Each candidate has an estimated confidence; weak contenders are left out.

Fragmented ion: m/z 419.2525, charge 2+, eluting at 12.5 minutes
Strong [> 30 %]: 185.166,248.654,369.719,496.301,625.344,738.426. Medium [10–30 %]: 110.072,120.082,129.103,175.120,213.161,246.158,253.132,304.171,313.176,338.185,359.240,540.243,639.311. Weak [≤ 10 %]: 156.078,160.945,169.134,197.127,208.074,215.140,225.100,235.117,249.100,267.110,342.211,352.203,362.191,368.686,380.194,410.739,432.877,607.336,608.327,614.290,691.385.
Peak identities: 110.072 imm(H) | 175.120 y1 | 185.166 a2 | 213.161 b2 | 248.654 y4++ | 249.100 internal-EH-H2O | 267.110 internal-EH | 304.171 y5-H2O++ | 313.176 y5++ | 342.211 y3-NH3 | 359.240 y3 | 369.719 y6++ | 380.194 internal-IEH | 410.739 precursor-NH3++ | 496.301 y4 | 607.336 y5-H2O | 625.344 y5 | 738.426 y6
Peptide call: VIEHALR (prob. 55%); or VIHEALR (prob. 20%)
The order of two neighbouring residues is in doubt.
Measured neutral mass: 836.490 Da

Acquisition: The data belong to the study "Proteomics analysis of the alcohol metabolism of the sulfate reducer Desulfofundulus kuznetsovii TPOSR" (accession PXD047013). Source organism: Desulfofundulus sp. TPOSR. Cell pellets sonicated in Tris-HCl, reduced (DTT), denatured (urea), alkylated (acrylamide), protein aggregation capture on magnetic beads, trypsin digestion, C8 cleanup; nanoLC C18 50 min gradient, Orbitrap Exploris 480 MS/MS, label-free quantification. Conditions of this sample: strain: TPOSR (DSM 110707); genome: GCF_011393055.1; material: cells; treatment: lactate (20 mM) as electron donor; time: mid-exponential phase. Peptides were generated by digestion with trypsin. Spectra from Orbitrap Exploris 480, fragmentation method HCD.